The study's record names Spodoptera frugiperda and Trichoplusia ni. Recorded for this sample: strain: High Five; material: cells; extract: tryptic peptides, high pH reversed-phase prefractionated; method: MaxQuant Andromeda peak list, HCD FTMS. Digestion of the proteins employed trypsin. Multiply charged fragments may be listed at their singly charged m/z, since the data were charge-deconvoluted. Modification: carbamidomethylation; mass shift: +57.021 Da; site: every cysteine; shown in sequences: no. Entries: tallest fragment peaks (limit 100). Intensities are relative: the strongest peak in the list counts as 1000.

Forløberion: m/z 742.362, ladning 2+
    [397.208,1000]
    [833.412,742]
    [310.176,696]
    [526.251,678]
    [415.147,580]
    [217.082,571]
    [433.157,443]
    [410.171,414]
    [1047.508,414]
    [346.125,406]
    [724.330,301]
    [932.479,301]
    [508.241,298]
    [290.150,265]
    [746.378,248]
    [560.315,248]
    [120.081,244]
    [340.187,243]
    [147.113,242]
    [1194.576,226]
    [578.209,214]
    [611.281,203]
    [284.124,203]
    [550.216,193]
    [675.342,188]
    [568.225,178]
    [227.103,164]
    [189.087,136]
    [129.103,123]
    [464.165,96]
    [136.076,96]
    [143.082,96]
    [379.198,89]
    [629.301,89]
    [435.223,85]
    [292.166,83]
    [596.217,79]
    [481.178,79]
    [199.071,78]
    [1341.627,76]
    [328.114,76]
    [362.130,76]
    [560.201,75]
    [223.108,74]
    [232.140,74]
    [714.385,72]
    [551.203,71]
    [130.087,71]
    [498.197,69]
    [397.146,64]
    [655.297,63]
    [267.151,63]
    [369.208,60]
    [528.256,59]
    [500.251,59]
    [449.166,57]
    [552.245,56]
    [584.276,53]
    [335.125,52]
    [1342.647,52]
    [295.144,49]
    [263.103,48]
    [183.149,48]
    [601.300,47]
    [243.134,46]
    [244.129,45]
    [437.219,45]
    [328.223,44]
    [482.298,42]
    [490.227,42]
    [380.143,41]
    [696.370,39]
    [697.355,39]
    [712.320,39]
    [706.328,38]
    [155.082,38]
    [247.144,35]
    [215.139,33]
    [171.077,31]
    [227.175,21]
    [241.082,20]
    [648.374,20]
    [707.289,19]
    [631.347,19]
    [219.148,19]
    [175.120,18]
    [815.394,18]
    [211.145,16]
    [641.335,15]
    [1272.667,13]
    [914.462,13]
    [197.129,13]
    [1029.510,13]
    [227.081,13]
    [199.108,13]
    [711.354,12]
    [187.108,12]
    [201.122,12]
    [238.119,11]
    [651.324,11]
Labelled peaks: [(175.120, "y1 +R"), (232.140, "y2 +G"), (560.315, "y6"), (675.342, "y7 +D"), (746.378, "y8 +A"), (833.412, "y9 +S"), (932.479, "y10 +V"), (1047.508, "y11 +D"), (1194.576, "y12 +F"), (143.082, "b1 +(+43.01)-V"), (290.150, "b2 +F"), (437.219, "b3 +F"), (552.245, "b4 +D"), (815.394, "y9-H2O"), (914.462, "y10-H2O"), (410.171, "FFD internal"), (120.081, "immonium F")]
Peptide call: (+43.01)-VFFDVSADGSALGR
Probability: 85%
Not ruled out: other (prob. 15%)
Modified residues: carbamylation on the N-terminus
Calculated mass: 1482.7103 Da
Share of listed intensity explained: 27%
Neutral mass: 1482.709 Da